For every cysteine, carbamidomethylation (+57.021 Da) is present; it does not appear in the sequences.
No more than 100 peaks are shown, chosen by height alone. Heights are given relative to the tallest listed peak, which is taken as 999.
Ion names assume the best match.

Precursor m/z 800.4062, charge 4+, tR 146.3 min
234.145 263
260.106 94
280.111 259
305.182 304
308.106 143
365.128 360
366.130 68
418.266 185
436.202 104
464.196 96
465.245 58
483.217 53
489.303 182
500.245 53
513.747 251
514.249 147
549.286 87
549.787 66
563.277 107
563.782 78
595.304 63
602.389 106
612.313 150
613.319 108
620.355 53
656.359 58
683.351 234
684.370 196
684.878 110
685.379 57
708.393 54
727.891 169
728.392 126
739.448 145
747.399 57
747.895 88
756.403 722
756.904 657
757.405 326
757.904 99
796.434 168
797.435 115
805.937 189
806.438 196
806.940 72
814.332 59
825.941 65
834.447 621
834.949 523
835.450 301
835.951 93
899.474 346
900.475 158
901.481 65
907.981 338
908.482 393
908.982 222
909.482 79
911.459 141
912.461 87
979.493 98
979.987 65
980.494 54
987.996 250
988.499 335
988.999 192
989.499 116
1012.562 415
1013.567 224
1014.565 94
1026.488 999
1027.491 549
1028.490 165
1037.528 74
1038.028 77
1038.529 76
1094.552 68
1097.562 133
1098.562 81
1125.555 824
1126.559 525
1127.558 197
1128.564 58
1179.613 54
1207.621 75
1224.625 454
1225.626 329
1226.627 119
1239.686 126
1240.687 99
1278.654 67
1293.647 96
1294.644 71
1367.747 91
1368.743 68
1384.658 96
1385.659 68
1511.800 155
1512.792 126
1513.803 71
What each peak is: b9 at 1026.488; b10 at 1125.555; y15++ at 756.403; y15++ isotope at 756.904; y17++ at 834.447; b9 isotope at 1027.491; b10 isotope at 1126.559; y17++ isotope at 834.949; b11 at 1224.625; y9 at 1012.562; y18++ isotope at 908.482; int CFG at 365.128; y8 at 899.474; y18++ at 907.981; y19++ isotope at 988.499; b11 isotope at 1225.626; y15++ 2nd isotope at 757.405; y3 at 305.182; y17++ 2nd isotope at 835.450; y2 at 234.145; int CF-CO at 280.111; b9++ at 513.747; y19++ at 987.996; b6 at 683.351; y9 isotope at 1013.567; y18++ 2nd isotope at 908.982; b10 2nd isotope at 1127.558; y16++ isotope at 806.438; y13++ at 684.370; y19++ 2nd isotope at 988.999; y16++ at 805.937; y4 at 418.266; y5 at 489.303; y14++ at 727.891; b7 at 796.434; b9 2nd isotope at 1028.490; y8 isotope at 900.475; y15 at 1511.800; b5 at 612.313; b9++ isotope at 514.249; y7 at 739.448; int CF at 308.106; b8 at 911.459; a10 at 1097.562; y14++ isotope at 728.392; y11 at 1239.686; y15 isotope at 1512.792; b11 2nd isotope at 1226.627; y19++ 3rd isotope at 989.499; b7 isotope at 797.435; y13++ isotope at 684.878; b5 isotope at 613.319; b10++ at 563.277; y6 at 602.389; y15++ 3rd isotope at 757.904; y11 isotope at 1240.687; y19-NH3++ at 979.493; int VCFG at 464.196; b12 at 1384.658; int VC at 260.106; y9 2nd isotope at 1014.565; y17++ 3rd isotope at 835.951; y13 at 1367.747; y15-NH3++ at 747.895; b8 isotope at 912.461; a10 isotope at 1098.562; y18++ 3rd isotope at 909.482; b10++ isotope at 563.782; y20++ isotope at 1038.028; y20++ 2nd isotope at 1038.529; y20++ at 1037.528; y16++ 2nd isotope at 806.940; y15 2nd isotope at 1513.803; y13 isotope at 1368.743; int CFG isotope at 366.130; b12 isotope at 1385.659; y19-NH3++ isotope at 979.987; y17-NH3++ at 825.941; y8 2nd isotope at 901.481; b10 3rd isotope at 1128.564; b4 at 465.245; y13++ 2nd isotope at 685.379; y15-H2O++ at 747.399; y19-NH3++ 2nd isotope at 980.494
Peptide matches:
1) VLDHFALDDVVCFGVGSGANILCHLALASK [secure, 99%]
Modified residues: only the fixed ones
Molecular formula: C142H224N38O42S2
Explained intensity: 94%
Backbone bonds with an ion: 23 of 29
Source protein: Protein NDRG3 (NEMVEDRAFT_v1g247562, A7SUY2)
Location: 108-137
Protein's organism: Nematostella vectensis

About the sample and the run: Sample: Nematostella vectensis. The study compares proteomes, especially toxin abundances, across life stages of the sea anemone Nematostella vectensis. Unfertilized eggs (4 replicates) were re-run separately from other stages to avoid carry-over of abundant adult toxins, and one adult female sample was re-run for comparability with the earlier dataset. Digest: trypsin. Peptides were fragmented with HCD and the spectra were recorded on Q Exactive.